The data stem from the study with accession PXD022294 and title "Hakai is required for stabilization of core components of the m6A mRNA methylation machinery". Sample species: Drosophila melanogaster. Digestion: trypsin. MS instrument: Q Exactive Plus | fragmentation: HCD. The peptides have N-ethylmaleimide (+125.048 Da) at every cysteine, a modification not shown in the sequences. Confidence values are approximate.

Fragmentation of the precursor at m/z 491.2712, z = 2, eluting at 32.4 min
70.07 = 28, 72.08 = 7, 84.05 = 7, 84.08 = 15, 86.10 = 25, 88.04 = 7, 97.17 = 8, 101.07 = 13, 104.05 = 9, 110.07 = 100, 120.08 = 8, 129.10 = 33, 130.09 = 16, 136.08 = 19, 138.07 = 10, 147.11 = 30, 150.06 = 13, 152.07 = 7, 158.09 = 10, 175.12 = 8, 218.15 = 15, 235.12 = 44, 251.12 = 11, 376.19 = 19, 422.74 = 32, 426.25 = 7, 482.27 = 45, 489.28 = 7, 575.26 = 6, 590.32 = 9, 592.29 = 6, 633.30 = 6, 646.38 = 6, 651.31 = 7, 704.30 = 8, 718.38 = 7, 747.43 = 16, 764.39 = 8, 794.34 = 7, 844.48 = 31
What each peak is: imm P at 70.07 | imm V at 72.08 | imm E-H2O at 84.05 | imm K-NH3 at 84.08 | imm L/I at 86.10 | imm H at 110.07 | y1-H2O at 129.10 | y1-NH3 at 130.09 | y1 at 147.11 | y2 at 218.15 | b2 at 235.12 | y8^2 at 422.74 | precursor-H2O^2 at 482.27 | b6-H2O at 633.30 | y6 at 646.38 | b6 at 651.31 | y7 at 747.43 | b7 at 764.39 | y8 at 844.48
Top candidate: HPTESVLAK (99%)
Mods: none | Chemical formula: C43H72N12O14 | Calculated mass: 980.5291 Da | Intensity explained: 70% | Cleavages seen: 6 of 8 | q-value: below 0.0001 | From protein: Relative of woc, isoform C (row, A0A0B4KER0) | Taxon: Drosophila melanogaster | Stretches of unproven order: E4-V6